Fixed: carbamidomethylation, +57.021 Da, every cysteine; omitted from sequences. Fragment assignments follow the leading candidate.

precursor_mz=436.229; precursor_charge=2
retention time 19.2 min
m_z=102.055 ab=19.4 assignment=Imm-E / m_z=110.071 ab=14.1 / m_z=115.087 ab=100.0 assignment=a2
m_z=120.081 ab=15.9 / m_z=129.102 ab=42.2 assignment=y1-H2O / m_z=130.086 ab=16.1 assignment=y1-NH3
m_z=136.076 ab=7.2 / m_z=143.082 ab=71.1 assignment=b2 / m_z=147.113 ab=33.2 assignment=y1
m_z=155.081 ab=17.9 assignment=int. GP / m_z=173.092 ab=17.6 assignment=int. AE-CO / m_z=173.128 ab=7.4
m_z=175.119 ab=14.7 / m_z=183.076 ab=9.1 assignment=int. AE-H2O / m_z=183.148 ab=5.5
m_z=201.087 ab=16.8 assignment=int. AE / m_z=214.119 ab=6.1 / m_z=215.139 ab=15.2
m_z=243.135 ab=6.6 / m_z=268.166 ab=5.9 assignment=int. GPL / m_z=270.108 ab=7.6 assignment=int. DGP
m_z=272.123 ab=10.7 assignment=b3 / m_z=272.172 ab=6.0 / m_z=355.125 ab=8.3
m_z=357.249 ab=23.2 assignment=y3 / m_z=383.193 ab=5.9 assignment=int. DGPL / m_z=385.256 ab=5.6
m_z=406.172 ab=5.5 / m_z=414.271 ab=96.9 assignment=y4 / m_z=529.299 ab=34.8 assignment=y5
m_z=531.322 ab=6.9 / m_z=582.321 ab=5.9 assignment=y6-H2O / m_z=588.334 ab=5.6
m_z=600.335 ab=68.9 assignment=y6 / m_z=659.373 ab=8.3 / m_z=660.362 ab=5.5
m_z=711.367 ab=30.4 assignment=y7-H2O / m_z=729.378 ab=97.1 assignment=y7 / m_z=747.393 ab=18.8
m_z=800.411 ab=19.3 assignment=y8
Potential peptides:
1. AAEADGPLK (very high, 99%)
PTMs: none; Molecular formula: C37H62N10O14; Theoretical neutral mass: 870.4447 Da; Cleavages seen: 7 of 8; Order not fixed by the main ion series: P7-L8

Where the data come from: Sample conditions: run type: standard. The fragments were produced by HCD. Sample: chemically synthesised peptides.